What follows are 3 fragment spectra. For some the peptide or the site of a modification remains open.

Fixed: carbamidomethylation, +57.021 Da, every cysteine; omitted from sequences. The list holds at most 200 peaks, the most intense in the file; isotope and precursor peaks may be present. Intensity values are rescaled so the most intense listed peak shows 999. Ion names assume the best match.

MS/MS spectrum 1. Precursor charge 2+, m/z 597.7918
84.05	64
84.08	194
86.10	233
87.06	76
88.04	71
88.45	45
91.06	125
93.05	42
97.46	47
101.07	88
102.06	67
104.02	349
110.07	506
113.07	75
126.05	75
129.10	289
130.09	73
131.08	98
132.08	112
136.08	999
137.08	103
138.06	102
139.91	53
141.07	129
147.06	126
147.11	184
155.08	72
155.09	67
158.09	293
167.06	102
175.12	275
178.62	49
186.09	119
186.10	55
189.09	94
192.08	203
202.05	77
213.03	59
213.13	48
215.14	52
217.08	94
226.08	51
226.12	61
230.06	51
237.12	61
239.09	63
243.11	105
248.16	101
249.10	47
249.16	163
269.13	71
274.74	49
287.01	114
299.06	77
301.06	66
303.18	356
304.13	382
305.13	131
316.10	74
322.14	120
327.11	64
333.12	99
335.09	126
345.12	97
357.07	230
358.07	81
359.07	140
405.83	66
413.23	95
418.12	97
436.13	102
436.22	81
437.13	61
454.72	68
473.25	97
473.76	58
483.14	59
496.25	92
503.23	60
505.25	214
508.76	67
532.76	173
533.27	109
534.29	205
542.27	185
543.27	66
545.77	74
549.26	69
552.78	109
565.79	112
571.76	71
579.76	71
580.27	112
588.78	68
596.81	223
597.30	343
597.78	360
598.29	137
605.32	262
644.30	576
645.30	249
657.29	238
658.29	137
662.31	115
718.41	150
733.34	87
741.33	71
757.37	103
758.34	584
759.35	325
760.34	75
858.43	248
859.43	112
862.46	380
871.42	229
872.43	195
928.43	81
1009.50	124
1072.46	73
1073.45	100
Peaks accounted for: 175.12 is y1 +R, 304.13 is y2 +E, 533.27 is y4 +DN, 436.13 is b3 +(+42.01)-LS(+79.97)L, 549.26 is b4 +L, 662.31 is b5 +L, 158.09 is y1-NH3, 741.33 is y6-H2O, 644.30 is b5-H2O, 418.12 is y3 or b3-H2O, 588.78 is precursor-H2O^2+, 86.10 is immonium L/I, 645.30 is b5-H2O iso1
Sequence: (+42.01)-LS(+79.97)LLLDNER, probability 0.85 or something unlisted, probability 0.15

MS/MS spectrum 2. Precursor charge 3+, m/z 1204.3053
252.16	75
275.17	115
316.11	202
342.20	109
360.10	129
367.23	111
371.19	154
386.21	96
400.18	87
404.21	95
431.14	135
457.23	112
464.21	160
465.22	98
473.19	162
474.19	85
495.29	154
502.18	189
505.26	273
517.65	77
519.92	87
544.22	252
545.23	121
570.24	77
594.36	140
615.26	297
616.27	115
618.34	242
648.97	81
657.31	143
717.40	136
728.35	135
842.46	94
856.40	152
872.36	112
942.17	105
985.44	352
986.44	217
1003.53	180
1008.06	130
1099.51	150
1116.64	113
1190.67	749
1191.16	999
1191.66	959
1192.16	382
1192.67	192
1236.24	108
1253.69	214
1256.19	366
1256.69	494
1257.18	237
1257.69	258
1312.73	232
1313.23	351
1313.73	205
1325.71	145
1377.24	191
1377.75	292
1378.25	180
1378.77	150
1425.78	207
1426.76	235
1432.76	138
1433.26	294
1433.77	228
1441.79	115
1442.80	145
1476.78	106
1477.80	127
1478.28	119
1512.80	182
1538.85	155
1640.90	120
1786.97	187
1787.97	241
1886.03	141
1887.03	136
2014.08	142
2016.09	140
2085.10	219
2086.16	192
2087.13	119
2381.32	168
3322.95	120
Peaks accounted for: -
Sequence: no reliable match

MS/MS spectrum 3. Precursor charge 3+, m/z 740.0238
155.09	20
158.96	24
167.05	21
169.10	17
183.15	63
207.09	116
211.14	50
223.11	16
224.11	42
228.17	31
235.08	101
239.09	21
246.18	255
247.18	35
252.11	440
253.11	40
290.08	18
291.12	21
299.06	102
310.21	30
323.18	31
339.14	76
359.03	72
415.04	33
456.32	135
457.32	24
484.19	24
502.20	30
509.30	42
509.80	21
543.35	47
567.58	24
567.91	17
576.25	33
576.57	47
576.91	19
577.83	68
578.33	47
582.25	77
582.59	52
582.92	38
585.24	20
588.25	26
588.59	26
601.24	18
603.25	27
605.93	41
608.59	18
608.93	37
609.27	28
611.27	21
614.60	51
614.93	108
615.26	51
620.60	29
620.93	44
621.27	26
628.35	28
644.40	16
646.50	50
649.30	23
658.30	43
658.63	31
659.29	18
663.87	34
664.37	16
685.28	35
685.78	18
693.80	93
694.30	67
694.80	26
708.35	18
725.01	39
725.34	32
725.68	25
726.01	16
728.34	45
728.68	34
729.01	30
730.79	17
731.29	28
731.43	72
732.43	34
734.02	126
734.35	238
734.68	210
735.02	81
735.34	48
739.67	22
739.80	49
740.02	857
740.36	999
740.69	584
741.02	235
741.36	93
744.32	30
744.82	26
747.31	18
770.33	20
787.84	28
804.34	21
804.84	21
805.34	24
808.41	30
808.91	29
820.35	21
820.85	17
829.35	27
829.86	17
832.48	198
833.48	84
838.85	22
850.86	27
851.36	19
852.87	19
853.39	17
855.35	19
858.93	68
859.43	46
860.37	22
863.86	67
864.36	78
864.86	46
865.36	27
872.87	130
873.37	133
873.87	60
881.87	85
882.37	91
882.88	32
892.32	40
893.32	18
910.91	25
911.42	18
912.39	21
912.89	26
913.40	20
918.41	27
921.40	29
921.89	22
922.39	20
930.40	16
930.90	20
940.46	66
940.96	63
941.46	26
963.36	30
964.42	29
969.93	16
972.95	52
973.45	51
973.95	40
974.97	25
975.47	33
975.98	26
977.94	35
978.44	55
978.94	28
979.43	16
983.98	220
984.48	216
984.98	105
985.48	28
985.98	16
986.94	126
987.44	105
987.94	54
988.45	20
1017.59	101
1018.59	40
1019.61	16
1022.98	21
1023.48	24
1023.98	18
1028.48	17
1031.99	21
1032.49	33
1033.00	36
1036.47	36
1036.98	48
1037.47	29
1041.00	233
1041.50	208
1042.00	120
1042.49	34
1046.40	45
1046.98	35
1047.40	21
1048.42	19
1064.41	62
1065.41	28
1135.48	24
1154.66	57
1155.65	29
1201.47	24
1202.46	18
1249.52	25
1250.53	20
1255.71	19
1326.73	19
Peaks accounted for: -
Sequence: no confident match

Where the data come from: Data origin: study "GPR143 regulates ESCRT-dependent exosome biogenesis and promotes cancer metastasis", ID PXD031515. The specimen is from Homo sapiens. Instrument: Q Exactive. Fragments were measured at unit resolution, so match them within 0.5 m/z.